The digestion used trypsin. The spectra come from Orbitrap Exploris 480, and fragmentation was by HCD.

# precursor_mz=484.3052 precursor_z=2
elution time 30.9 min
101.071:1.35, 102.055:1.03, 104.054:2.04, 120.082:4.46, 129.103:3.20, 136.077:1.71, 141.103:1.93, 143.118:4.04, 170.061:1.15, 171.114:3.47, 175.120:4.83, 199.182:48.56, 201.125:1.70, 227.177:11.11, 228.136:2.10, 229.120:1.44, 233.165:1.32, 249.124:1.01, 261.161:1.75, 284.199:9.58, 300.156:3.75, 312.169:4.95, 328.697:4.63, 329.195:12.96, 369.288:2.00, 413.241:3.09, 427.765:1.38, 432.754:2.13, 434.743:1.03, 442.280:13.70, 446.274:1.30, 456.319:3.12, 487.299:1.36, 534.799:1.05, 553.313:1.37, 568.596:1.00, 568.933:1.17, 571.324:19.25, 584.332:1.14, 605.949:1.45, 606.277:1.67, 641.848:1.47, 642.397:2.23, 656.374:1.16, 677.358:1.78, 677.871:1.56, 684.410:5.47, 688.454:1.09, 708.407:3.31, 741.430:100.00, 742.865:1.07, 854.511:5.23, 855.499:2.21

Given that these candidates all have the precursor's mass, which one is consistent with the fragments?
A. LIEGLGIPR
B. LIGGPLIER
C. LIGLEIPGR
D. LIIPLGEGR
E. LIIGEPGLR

Result: C, LIGLEIPGR.

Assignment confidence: secure, 99%
Fragment assignments:
102.055 → immonium E
143.118 → int(IG-28)
171.114 → int(IG)
175.120 → y1
199.182 → a2
227.177 → b2
284.199 → b3
300.156 → int(GLE)
312.169 → y3-17
329.195 → y3
413.241 → int(IGLE)
427.765 → y8^2
442.280 → y4
553.313 → y5-18
571.324 → y5
684.410 → y6
741.430 → y7
854.511 → y8